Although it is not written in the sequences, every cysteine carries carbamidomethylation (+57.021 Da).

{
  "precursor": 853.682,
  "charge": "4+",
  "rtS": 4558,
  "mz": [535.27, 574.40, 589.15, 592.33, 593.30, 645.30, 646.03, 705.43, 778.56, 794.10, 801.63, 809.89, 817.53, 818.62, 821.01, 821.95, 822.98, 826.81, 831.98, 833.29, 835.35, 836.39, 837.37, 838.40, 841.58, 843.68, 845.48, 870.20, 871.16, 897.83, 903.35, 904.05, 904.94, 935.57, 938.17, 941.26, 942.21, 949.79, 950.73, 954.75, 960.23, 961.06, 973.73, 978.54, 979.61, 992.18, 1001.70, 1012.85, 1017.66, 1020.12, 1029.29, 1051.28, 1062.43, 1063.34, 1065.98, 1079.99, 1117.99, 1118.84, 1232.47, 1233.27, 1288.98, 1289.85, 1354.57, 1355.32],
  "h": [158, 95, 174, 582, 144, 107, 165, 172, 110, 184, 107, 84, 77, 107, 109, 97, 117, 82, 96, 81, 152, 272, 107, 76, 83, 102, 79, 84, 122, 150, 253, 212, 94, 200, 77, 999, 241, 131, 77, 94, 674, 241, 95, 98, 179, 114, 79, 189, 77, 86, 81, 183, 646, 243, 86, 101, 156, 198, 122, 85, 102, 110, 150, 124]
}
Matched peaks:
y(5)	535.27
y(6) +G	592.33
y(7) +L	705.43
y(8) +M	836.39
y(13) 2+	645.30
b(18) 2+	1062.43
b(23) 2+	1288.98
b(25) 3+ +ML	941.26
b(26) 3+ +G	960.23
y(6) isotope	593.30
y(8) isotope	837.37
Potential peptides:
- LVEKNIFSFYLNRDPTGQPGGELMLGGTDSR | high
Modifications: none
Theoretical neutral mass: 3410.6929 Da
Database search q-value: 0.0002
Protein's organism: Rattus norvegicus
Precursor neutral mass: 3410.699 Da
Stretches of unproven order: L1-Q18, P19-L23, G27-R31

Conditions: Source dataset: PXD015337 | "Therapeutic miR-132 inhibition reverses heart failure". Species: Rattus norvegicus. Recorded for this sample: material: neonatal rat cardiomyocytes, membrane protein fraction. Enzyme: trypsin. Source instrument: Orbitrap Fusion Lumos. Fragments were measured at unit resolution, so match them within 0.5 m/z.